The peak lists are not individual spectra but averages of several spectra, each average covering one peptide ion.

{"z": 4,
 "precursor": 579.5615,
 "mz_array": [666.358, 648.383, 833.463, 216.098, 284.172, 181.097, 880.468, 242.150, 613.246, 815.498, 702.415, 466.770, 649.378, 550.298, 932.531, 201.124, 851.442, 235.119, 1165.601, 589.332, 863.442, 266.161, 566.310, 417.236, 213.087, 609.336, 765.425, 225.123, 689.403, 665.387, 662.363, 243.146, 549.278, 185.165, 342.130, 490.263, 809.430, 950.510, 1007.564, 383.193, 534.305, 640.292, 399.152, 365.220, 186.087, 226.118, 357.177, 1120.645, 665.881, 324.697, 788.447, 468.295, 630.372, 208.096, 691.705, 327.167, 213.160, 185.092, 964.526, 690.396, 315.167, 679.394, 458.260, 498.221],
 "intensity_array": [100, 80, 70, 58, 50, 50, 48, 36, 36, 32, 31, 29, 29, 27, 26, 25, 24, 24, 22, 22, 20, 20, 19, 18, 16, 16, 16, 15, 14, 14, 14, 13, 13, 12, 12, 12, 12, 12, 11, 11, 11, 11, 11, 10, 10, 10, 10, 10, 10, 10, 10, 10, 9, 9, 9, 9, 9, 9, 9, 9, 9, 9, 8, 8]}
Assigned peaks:
284.17	y2
666.36	y6
765.43	y7
242.15	b2
640.29	b6
266.16	y2-H2O
665.88	y12-H2O 2+
225.12	b2-NH3
950.51	b18-NH3 2+
Best candidate: LQPDEGVDIQVLN[+0.9840]KVPGLDHK
Probability: 80%
Could also be: LQPDEGVDIQ[+0.9840]VLNKVPGLDHK - 10%

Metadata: The biological source of the sample is Escherichia coli. Ions fragmented via HCD.